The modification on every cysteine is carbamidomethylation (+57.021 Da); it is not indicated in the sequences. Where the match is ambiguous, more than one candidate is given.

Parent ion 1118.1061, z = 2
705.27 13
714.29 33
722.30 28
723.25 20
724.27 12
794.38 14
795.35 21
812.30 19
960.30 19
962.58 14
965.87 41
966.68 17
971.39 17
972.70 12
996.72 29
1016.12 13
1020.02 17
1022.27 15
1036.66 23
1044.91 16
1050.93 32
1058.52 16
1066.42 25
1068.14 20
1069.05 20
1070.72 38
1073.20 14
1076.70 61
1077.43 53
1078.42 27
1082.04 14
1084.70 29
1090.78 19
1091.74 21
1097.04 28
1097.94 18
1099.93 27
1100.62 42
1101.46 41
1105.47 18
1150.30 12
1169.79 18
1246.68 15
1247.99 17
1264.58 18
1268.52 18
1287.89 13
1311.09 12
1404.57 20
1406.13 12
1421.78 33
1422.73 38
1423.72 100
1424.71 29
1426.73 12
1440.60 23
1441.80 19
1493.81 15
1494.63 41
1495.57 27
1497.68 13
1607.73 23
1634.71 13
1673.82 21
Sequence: TGINPAQIGDVVVGTVLGPGSQR
Reliability: 0.90
Modifications: none
Precursor error: -1.9 ppm
Matched intensity: 21%
Bond coverage: 8 of 22
Precursor neutral mass: 2234.198 Da
Order taken from the database: T1-I8, G9-D10, G14-T15, G18-R23
Annotation: y7 (714.29); b8 (795.35); y10 (971.39); b11 (1066.42); y11 (1070.72); b13-H2O (1246.68); b13 (1264.58); y13 (1268.52); b15-H2O (1404.57); b15 (1422.73); y15 (1440.60); y15 M+1 (1441.80); b17 (1634.71); b18-H2O (1673.82)

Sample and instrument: Digestion: trypsin. MS2 fragmentation method: CID. Fragment masses are of low resolution, good to about 0.5 m/z.